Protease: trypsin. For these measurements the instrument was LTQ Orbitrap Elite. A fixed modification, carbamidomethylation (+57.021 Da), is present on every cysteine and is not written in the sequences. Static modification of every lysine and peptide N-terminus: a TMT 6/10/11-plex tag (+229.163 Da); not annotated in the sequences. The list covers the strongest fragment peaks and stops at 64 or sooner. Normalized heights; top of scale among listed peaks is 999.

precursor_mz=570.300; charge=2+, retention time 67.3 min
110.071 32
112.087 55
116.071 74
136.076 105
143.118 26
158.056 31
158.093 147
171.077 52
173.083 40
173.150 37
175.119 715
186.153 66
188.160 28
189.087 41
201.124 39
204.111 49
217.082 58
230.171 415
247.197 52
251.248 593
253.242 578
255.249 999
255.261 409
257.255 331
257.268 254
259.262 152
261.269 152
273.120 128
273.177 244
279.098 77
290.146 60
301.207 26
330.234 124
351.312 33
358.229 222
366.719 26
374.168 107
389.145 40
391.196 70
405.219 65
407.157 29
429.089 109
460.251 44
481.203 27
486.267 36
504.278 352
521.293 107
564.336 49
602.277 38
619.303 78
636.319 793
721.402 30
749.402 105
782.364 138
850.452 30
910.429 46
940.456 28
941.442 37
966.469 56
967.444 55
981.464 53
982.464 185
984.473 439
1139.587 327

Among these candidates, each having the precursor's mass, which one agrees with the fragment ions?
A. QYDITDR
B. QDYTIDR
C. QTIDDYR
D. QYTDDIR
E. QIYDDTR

Option A. Series b and y, matched ions: 11 for A, 7 for B, 3 for C, 5 for D and 5 for E.

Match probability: 99%
Identified fragments: 175.119 [y1]; 290.146 [y2]; 391.196 [y3]; 504.278 [y4]; 619.303 [y5]; 782.364 [y6]; 358.229 [b1]; 521.293 [b2]; 636.319 [b3]; 749.402 [b4]; 850.452 [b5]; 158.093 [y1-NH3]; 273.120 [y2-NH3]; 374.168 [y3-NH3]; 486.267 [y4-H2O]; 602.277 [y5-NH3]; 330.234 [a1]; 1139.587 [prec]; 112.087 [imm. R-NH3]; 136.076 [imm. Y]; 230.171 [tag ion]